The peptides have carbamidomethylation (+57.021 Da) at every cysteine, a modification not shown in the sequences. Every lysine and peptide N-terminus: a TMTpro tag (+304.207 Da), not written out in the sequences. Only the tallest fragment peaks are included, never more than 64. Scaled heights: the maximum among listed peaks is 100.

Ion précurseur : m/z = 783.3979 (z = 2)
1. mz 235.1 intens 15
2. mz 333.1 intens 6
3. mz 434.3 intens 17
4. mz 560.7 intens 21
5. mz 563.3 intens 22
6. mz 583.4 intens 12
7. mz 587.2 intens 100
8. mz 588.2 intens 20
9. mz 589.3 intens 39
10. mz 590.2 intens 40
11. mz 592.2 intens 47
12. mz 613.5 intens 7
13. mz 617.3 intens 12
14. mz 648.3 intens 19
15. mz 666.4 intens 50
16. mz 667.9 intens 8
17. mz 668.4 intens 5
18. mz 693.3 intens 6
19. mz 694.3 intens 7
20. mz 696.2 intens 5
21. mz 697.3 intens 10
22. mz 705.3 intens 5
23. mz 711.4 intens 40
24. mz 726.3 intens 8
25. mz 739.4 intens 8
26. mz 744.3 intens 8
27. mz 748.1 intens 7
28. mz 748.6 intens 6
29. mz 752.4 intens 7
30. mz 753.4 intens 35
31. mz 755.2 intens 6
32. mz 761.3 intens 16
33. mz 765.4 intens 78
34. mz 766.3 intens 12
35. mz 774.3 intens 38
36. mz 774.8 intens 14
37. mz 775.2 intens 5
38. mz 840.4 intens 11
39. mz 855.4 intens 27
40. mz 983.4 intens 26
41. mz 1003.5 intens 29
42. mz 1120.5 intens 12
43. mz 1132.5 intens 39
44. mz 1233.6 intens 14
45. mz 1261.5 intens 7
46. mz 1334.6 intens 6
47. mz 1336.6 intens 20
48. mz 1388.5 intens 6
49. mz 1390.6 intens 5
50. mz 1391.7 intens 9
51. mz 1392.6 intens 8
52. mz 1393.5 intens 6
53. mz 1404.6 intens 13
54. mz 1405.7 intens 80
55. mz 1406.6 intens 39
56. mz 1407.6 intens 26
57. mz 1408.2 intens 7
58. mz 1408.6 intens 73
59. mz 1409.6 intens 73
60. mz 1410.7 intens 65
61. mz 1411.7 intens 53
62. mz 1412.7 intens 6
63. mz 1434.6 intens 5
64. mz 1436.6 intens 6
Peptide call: EEYEQHITGR [0.99]
Modifications: only the fixed ones
Chemical formula: C61[13C]7H105N17[15N]2O23
Theoretical neutral mass: 1564.7806 Da
Precursor error: +0.4 ppm
Cleavages seen: 9 of 9
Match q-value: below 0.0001
Source protein: NADH-quinone oxidoreductase subunit F (KY5_4712, A0A291QD61)
Organism: Streptomyces formicae
Order taken from the database: none
Assignments: 333.1 y3; 434.3 b1; 560.7 b6++; 563.3 b2; 583.4 y5; 617.3 b7++; 667.9 b8++; 693.3 y6-H2O; 694.3 y6-NH3; 711.4 y6; 726.3 b3; 774.3 prec-H2O++; 840.4 y7; 855.4 b4; 983.4 b5; 1003.5 y8; 1120.5 b6; 1132.5 y9; 1233.6 b7; 1334.6 b8; 1391.7 b9; 1392.6 b9 M+1

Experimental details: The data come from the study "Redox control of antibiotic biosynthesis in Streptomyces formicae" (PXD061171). The analysed material came from Streptomyces formicae. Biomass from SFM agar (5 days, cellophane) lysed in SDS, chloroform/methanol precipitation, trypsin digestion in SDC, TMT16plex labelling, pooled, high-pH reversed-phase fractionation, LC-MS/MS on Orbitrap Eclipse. Conditions of this sample: material: whole-cell biomass; medium: SFM agar; time: 5 days growth. Proteins were subjected to digestion with trypsin. Fragment spectra were generated by CID and measured on Orbitrap Eclipse. Expect fragment mass errors of up to 0.5 m/z.